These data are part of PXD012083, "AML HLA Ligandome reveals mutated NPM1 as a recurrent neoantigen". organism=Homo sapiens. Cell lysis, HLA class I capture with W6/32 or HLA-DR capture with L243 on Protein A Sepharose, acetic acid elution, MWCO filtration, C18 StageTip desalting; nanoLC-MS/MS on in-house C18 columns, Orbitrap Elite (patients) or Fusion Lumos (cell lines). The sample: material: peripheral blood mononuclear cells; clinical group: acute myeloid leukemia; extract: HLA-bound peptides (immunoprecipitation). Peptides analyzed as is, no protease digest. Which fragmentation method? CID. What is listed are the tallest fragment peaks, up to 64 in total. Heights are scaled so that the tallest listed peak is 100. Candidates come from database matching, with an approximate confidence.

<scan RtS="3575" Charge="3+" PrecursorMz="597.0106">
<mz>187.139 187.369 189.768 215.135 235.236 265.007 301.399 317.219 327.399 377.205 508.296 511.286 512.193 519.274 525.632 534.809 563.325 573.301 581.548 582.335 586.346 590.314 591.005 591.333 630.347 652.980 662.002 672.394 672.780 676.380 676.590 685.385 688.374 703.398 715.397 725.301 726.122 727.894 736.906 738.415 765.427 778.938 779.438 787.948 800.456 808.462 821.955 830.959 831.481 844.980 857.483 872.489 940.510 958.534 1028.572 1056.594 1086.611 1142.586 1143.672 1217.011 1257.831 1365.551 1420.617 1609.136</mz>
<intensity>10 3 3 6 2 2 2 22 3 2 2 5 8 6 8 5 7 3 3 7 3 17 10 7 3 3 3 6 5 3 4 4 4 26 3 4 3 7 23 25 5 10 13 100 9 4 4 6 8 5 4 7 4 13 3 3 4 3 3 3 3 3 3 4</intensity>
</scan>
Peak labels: 317.219 [y3] | 519.274 [y5] | 590.314 [y6] | 703.398 [y7] | 831.481 [y8] | 738.415 [y14(2+)] | 787.948 [y15(2+)] | 525.632 [y15(3+)] | 563.325 [y16(3+)] | 215.135 [b2] | 672.394 [b6] | 800.456 [b7] | 857.483 [b8] | 958.534 [b9] | 1086.611 [b10] | 736.906 [b14(2+)] | 765.427 [b15(2+)] | 821.955 [b16(2+)] | 685.385 [y7-H2O] | 778.938 [y15-H2O(2+)] | 779.438 [y15-NH3(2+)] | 940.510 [b9-H2O] | 534.809 [b10-H2O(2+)] | 727.894 [b14-H2O(2+)] | 591.005 [parent-H2O(3+)] | 591.333 [parent-NH3(3+)]
Proposed sequence: TLVTRTQGTKIASDGLK
Conf.: 0.99
Theoretical neutral mass: 1788.0105 Da; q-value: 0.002; Protein match: Small ribosomal subunit protein eS1 (RPS3A, P61247); Residues: 47-63; Precursor neutral mass: 1788.010 Da; Order taken from the database: T4-T6, S13-D14